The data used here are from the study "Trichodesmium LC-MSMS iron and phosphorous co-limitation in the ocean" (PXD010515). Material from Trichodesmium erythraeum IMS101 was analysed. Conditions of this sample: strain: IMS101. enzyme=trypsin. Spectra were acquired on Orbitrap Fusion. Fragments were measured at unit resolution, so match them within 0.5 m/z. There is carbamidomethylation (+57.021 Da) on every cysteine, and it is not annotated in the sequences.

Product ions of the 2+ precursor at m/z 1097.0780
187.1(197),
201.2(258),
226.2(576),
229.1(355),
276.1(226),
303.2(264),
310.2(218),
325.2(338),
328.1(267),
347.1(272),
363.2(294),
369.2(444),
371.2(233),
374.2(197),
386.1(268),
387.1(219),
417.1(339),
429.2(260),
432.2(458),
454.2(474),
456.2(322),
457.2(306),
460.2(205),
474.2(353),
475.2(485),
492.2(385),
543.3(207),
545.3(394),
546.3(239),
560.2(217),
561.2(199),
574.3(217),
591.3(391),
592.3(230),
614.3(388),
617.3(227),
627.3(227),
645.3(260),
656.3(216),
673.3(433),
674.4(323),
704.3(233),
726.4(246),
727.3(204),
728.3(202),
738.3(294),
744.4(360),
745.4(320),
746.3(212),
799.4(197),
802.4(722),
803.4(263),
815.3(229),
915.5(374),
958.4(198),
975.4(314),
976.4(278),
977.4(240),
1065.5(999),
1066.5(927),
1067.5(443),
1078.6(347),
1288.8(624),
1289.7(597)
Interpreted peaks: 303.2 is y3; 432.2 is y4; 545.3 is y5; 802.4 is y8; 915.5 is y9; 1078.6 is y10; 1288.8 is y12; 645.3 is y12++; 229.1 is b2; 429.2 is b4; 627.3 is y6-NH3; 656.3 is b7-H2O; 201.2 is a2; 803.4 is y8 iso1; 1289.7 is y12 iso1
Proposed peptide: IDISASSACPIYIGTVIEGVK
P(correct): 0.99
Mods: only the fixed ones; Precursor mass error: +0.7 ppm; Bonds covered: 9 of 20; From protein: Phenylalanine--tRNA ligase beta subunit (pheT, Q113M0); Protein positions: 210-230